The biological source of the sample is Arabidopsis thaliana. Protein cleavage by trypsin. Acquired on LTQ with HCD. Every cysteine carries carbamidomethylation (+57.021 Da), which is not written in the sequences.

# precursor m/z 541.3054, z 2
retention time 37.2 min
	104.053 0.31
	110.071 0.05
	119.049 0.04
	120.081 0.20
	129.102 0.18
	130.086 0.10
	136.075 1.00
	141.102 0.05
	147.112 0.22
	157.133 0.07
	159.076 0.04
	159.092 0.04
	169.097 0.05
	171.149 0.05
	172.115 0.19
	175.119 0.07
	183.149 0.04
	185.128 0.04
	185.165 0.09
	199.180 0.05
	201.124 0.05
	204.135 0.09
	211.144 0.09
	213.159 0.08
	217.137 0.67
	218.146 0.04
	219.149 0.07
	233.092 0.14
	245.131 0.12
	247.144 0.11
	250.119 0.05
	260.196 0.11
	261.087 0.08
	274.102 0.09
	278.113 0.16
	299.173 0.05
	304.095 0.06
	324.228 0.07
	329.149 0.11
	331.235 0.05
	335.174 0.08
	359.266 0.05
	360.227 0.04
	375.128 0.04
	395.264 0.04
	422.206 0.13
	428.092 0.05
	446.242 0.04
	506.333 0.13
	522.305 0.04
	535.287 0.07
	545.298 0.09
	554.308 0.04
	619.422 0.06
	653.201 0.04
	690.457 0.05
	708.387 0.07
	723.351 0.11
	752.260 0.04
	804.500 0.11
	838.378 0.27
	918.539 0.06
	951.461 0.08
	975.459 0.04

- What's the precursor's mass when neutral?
  Using (m/z − 1.00728) × 2, the mass is 1080.596 Da.

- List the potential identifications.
  YNNAIFVIK, probability 0.99

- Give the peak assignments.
  120.08 -> imm(F), 129.10 -> y1-H2O, 130.09 -> y1-NH3, 136.08 -> imm(Y), 147.11 -> y1, 250.12 -> a2, 260.20 -> y2, 261.09 -> b2-NH3, 278.11 -> b2, 299.17 -> internal NAI, 359.27 -> y3, 360.23 -> internal IFV, 375.13 -> b3-NH3, 446.24 -> internal NAIF, 506.33 -> y4, 619.42 -> y5, 690.46 -> y6, 723.35 -> b6, 804.50 -> y7, 918.54 -> y8
Likely interfering peptide: MLDGMLSMGK [z=2] - 204.14 -> y2, 245.13 -> b2, 335.17 -> y3, 422.21 -> y4, 535.29 -> y5, 838.38 -> y8, 951.46 -> y9